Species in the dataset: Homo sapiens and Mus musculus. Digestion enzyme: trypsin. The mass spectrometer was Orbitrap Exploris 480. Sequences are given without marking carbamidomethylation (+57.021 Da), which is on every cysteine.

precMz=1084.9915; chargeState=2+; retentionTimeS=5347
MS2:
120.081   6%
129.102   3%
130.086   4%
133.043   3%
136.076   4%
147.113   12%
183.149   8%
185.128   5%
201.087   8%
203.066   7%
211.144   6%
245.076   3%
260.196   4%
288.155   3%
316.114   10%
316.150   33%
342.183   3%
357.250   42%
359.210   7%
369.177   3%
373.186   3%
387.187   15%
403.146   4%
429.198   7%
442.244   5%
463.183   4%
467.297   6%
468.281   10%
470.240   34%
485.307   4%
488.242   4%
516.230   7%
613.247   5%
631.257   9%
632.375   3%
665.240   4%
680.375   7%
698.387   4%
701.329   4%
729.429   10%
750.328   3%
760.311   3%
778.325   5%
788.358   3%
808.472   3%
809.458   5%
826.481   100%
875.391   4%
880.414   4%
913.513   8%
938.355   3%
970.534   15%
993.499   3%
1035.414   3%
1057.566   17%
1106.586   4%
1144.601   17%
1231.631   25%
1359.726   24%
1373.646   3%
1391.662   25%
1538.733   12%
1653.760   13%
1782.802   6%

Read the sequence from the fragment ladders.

The precursor, m/z 1084.9915 with charge state 2+, has neutral mass 2167.968 Da.

The y series is read from the C-terminus and starts from water plus a proton (19.018):
y1 147.113: +128.095 = K
y2 260.196: +113.083 = L/I
y3 357.250: +97.054 = P
y4 485.307: +128.057 = Q
y5 632.375: +147.068 = F
y6 729.429: +97.054 = P
y7 826.481: +97.052 = P
y8 913.513: +87.032 = S
y9 970.534: +57.021 = G
y10 1057.566: +87.032 = S
y11 1144.601: +87.035 = S
y12 1231.631: +87.030 = S
y13 1391.662: +160.031 = C(+57.02)
y14 1538.733: +147.071 = F
y15 1653.760: +115.027 = D
y16 1782.802: +129.042 = E
The whole peptide (MH+) lies 386.17 above the last y ion, matching residues left unassigned

b ions in order from the N-terminus, measured from a proton (1.007):
b2 203.066: +202.059 = possibly A + M, or D + S
b3 316.150: +113.084 = L/I
b4 387.187: +71.037 = A
b5 516.230: +129.043 = E
b6 631.257: +115.027 = D
b7 778.325: +147.068 = F
b8 938.355: +160.030 = C(+57.02)

Putting the steps together: <202.059>LAEDFCSSSGSPPFQPLK. This is not a full sequence. L stands for leucine or isoleucine, which have the same mass.

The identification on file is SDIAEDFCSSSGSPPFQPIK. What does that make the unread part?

Gap 202.059 -> SD (202.059)
Calculated mass 2167.973 Da; observed 2167.968 Da.

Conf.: 99%
Annotation: 120.08 is F immonium, 129.10 is y1-H2O, 130.09 is y1-NH3, 133.04 is C(cam) immonium, 147.11 is y1, 183.15 is internal PI-CO, 185.13 is internal IA, 201.09 is internal AE, 203.07 is b2, 211.14 is internal PI, 245.08 is internal ED, 260.20 is y2, 288.16 is a3, 316.11 is internal AED, 316.15 is b3, 342.18 is internal PPF, 357.25 is y3, 369.18 is b4-H2O, 373.19 is internal PFQ, 387.19 is b4, 429.20 is internal DIAE, 463.18 is internal AEDF, 467.30 is y4-H2O, 468.28 is y4-NH3, 470.24 is internal PPFQ, 485.31 is y4, 516.23 is b5, 613.25 is b6-H2O, 631.26 is b6, 632.38 is y5, 680.38 is internal PPFQPI, 729.43 is y6, 750.33 is a7, 760.31 is b7-H2O, 778.33 is b7, 809.46 is y7-NH3, 826.48 is y7, 913.51 is y8, 938.36 is b8, 970.53 is y9, 1057.57 is y10, 1144.60 is y11, 1231.63 is y12, 1373.65 is y13-H2O, 1391.66 is y13, 1538.73 is y14, 1653.76 is y15, 1782.80 is y16